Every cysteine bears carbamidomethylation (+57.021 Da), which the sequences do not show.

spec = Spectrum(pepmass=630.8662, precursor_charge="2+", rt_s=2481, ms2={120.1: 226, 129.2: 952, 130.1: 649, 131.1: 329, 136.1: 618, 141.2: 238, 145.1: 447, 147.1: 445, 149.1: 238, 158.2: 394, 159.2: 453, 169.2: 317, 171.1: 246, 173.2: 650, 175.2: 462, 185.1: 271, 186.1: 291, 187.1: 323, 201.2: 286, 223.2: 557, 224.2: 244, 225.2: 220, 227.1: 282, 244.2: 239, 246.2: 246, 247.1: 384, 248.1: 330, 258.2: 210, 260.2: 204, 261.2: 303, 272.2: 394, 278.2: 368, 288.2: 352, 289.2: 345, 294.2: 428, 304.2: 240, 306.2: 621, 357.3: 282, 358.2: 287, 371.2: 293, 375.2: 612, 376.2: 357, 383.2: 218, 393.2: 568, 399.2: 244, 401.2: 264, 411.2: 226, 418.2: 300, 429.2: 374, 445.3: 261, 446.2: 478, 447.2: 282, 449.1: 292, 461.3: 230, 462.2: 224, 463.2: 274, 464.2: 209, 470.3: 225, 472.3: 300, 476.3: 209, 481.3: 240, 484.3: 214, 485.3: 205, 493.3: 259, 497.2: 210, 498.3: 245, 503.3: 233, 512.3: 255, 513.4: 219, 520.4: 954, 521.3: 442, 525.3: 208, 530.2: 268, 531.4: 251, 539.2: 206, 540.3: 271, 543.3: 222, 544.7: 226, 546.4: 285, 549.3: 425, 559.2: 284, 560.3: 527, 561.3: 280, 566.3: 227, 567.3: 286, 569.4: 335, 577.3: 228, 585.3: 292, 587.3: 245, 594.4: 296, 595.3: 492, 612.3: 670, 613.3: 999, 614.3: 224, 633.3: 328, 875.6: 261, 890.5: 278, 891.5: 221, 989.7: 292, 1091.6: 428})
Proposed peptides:
- TAVVEKIPEFK | 0.99
PTMs: none; Calculated monoisotopic mass: 1259.7125 Da; Precursor mass error: +4.2 ppm; Cleavages seen: 7 of 10; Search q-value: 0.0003; Protein match: Uncharacterized protein (Tb10.6k15.2510, Q38AG1); Residues the ladder does not order: T1-A2, E5-K6, P8-E9
Fragment ions: imm. F at 120.1; y1-H2O at 129.2; a2 at 145.1; y1 at 147.1; b2 at 173.2; a3 at 244.2; b3 at 272.2; y2 at 294.2; b4 at 371.2; y4-NH3 at 503.3; y4 at 520.4; y4 iso1 at 521.3; y5 at 633.3; y7 at 890.5; y8 at 989.7

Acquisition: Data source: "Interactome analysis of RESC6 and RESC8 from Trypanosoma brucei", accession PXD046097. The analysed material came from Trypanosoma brucei. Sample details: strain: procyclic form 29-13; material: mitochondrial extract; extract: streptavidin pulldown of biotinylated proteins; genotype: RESC8-TurboID, RESC14 RNAi. Proteins were proteolysed with trypsin. Acquisition details: instrument Orbitrap Fusion Lumos, fragmentation HCD. Fragment m/z values are accurate only to about 0.5.